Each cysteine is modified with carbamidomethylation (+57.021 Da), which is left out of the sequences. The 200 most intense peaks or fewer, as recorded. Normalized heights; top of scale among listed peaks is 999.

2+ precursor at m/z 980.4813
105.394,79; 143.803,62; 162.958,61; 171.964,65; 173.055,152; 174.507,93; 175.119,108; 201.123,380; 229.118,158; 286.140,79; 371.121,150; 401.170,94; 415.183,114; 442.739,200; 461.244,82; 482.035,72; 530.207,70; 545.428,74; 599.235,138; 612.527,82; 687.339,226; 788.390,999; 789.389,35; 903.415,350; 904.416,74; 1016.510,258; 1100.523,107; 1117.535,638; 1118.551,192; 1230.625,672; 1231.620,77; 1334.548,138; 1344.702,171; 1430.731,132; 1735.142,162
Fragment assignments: 175.12 y1 +R, 461.24 y4 +TAN, 687.34 y6 +PE, 788.39 y7 +T, 903.42 y8 +D, 1016.51 y9 +I, 1117.54 y10 +T, 1230.63 y11 +L, 1430.73 y13 +SI, 229.12 b2 +DI, 286.14 b3 +G, 401.17 b4 +D, 530.21 b5 +E, 1100.52 y10-NH3, 599.24 b6-H2O, 201.12 a2, 173.06 int. GD, 415.18 int. IGDE, 789.39 y7 M+1, 904.42 y8 M+1, 1231.62 y11 M+1
Leading candidate: DIGDESILTIDTPETANR - 99%
Modified residues: none
Calculated monoisotopic mass: 1958.9433 Da
Explained intensity: 76%
Backbone bonds with an ion: 12 of 17
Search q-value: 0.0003
Precursor neutral mass: 1958.948 Da

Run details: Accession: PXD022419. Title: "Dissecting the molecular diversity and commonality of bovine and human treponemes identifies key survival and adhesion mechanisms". Recorded for this sample: material: cell pellet. The sample was digested using trypsin. The mass spectrometer was Q Exactive.